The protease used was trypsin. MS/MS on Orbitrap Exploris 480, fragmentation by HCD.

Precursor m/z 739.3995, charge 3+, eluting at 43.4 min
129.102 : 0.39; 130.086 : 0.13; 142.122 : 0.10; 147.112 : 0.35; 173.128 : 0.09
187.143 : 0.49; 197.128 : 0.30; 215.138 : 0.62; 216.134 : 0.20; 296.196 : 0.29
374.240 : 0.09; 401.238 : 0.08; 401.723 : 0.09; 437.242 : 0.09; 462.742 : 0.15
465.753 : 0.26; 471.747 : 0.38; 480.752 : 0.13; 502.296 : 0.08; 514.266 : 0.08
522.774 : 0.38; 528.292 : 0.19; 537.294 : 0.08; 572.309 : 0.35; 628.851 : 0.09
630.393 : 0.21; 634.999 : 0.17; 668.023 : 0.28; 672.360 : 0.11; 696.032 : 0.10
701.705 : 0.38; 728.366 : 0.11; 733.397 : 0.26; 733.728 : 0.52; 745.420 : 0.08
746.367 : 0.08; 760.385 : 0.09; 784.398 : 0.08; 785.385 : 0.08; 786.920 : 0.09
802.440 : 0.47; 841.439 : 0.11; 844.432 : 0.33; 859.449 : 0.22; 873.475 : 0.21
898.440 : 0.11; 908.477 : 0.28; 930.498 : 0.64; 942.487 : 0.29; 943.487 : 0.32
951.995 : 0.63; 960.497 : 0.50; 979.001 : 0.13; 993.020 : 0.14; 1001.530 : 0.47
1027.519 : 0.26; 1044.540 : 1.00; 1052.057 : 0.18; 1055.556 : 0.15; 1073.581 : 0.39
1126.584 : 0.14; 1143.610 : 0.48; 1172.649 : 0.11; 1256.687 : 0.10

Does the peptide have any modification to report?
The answer is no.

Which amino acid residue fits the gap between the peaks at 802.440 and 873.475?
It works out to 71.035, which fits alanine (A) (residue mass 71.037).

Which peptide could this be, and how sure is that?
ITVSKDNTTIVNGAGDKQNIK
Estimated confidence: firm, 99%

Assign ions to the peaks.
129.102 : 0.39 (y1-H2O+); 130.086 : 0.13 (y1-NH3+); 142.122 : 0.10 (unknown); 147.112 : 0.35 (y1+); 173.128 : 0.09 (unknown)
187.143 : 0.49 (a2+); 197.128 : 0.30 (b2-H2O+); 215.138 : 0.62 (b2+); 216.134 : 0.20 (internal-SK); 296.196 : 0.29 (b3-H2O+)
374.240 : 0.09 (y3+); 401.238 : 0.08 (b4+); 401.723 : 0.09 (y7++); 437.242 : 0.09 (y8++); 462.742 : 0.15 (unknown)
465.753 : 0.26 (y9++); 471.747 : 0.38 (b9-H2O++); 480.752 : 0.13 (b9++); 502.296 : 0.08 (y4+); 514.266 : 0.08 (unknown)
522.774 : 0.38 (y10++); 528.292 : 0.19 (b10-H2O++); 537.294 : 0.08 (b10++); 572.309 : 0.35 (y11++); 628.851 : 0.09 (y12++)
630.393 : 0.21 (y5+); 634.999 : 0.17 (y18+++); 668.023 : 0.28 (y19+++); 672.360 : 0.11 (b13++); 696.032 : 0.10 (unknown)
701.705 : 0.38 (y20+++); 728.366 : 0.11 (unknown); 733.397 : 0.26 (prec-H2O+++); 733.728 : 0.52 (prec-NH3+++); 745.420 : 0.08 (y6+)
746.367 : 0.08 (unknown); 760.385 : 0.09 (unknown); 784.398 : 0.08 (unknown); 785.385 : 0.08 (b16-NH3++); 786.920 : 0.09 (y15++)
802.440 : 0.47 (y7+); 841.439 : 0.11 (b8-H2O+); 844.432 : 0.33 (y16++); 859.449 : 0.22 (b8+); 873.475 : 0.21 (y8+)
898.440 : 0.11 (unknown); 908.477 : 0.28 (y17++); 930.498 : 0.64 (y9+); 942.487 : 0.29 (b9-H2O+); 943.487 : 0.32 (b9-H2O+ 13C)
951.995 : 0.63 (y18++); 960.497 : 0.50 (b9+); 979.001 : 0.13 (b19++); 993.020 : 0.14 (y19-NH3++); 1001.530 : 0.47 (y19++)
1027.519 : 0.26 (y10-NH3+); 1044.540 : 1.00 (y10+); 1052.057 : 0.18 (y20++); 1055.556 : 0.15 (unknown); 1073.581 : 0.39 (b10+)
1126.584 : 0.14 (y11-NH3+); 1143.610 : 0.48 (y11+); 1172.649 : 0.11 (b11+); 1256.687 : 0.10 (y12+)